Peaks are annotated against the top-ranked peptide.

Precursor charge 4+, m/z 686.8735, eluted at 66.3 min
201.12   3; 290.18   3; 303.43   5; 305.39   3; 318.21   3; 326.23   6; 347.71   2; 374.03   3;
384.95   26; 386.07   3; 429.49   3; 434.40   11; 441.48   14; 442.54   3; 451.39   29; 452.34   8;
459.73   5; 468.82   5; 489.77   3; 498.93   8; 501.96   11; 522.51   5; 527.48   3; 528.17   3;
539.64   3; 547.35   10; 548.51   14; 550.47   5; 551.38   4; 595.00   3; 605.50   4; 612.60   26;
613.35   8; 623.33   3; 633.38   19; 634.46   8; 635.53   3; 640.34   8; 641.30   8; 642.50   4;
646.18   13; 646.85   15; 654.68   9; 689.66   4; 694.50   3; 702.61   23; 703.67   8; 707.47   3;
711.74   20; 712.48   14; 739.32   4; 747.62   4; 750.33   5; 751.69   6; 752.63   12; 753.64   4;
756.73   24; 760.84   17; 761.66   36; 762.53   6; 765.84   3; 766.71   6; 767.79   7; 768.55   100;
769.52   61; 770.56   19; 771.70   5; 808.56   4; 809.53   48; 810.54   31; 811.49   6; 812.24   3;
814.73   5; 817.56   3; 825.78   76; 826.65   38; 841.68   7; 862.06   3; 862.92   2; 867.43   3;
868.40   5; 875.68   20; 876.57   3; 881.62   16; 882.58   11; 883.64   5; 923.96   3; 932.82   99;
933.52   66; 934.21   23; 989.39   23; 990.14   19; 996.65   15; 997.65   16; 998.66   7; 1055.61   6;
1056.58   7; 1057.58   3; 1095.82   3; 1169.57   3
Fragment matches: 384.95 is y4 2+, 434.40 is b1 or y1-NH3, 441.48 is y5 2+, 451.39 is y1, 452.34 is y1 isotope, 498.93 is y6 2+, 522.51 is y2, 547.35 is b2, 548.51 is y7 2+, 605.50 is y3, 612.60 is b8 2+, 646.18 is y15 3+, 694.50 is b3, 702.61 is b10-H2O 2+, 711.74 is b10 2+, 760.84 is b11 2+, 761.66 is y11 2+, 768.55 is y4, 769.52 is y4 isotope, 809.53 is b4, 810.54 is b4 isotope, 825.78 is b12 2+, 881.62 is y5, 882.58 is y5 isotope, 932.82 is b14 2+, 989.39 is b15 2+, 996.65 is y6, 1095.82 is y7
Suggested sequence: [+304.2054]-EIFDSRGNPTVEVDLYT[-18.0106]AK[+304.2054] (prob. 85%)
PTMs: an iTRAQ 8-plex tag on the N-terminus, dehydration on T17 and an iTRAQ 8-plex tag on K19
Mass error: +0.2 ppm
Explained intensity: 57%
Measured neutral mass: 2743.465 Da
Order not fixed by the main ion series: E1-I2, S5-N8, P9-T10

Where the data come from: Sample organism: Rattus rattus. Sample conditions: material: INS-1E insulinoma cells; strain: INS-1E. The peptides result from digestion with trypsin. Acquired on LTQ Orbitrap Velos with CID. The fragment scans are low resolution (about ±0.5 m/z).